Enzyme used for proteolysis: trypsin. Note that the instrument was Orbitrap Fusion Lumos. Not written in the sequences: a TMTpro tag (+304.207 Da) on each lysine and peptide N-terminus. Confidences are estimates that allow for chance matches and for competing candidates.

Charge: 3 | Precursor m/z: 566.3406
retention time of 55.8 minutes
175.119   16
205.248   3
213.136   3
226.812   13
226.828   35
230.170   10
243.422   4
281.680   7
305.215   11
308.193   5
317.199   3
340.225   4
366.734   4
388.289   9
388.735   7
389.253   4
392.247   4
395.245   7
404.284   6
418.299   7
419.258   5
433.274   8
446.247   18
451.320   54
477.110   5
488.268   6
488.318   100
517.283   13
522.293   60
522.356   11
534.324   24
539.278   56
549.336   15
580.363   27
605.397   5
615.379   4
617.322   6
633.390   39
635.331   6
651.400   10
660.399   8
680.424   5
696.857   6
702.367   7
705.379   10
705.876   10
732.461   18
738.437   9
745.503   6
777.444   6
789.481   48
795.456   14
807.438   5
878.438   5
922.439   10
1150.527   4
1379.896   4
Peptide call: QTVVGIGSAEK
ID confidence: 99%
Alternatives: none
Mods: only the fixed ones
Molecular formula: C62[13C]14H131N15[15N]4O23
Monoisotopic mass: 1696.0016 Da
Precursor mass error: -1.0 ppm
Bond coverage: 10 of 10
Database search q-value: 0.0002
Stretches of unproven order: none
Annotation: y(1) at 451.320, y(2) at 580.363, y(3) at 651.400, y(4) at 738.437, y(5) at 795.456, b(1) at 433.274, b(2) at 534.324, b(3) at 633.390, b(4) at 732.461, b(5) at 789.481, y(2)-H2O++ at 281.680, y(3)-H2O++ at 317.199, y(5)-H2O at 777.444, b(3)-H2O at 615.379, a(3) at 605.397, whole tag at 305.215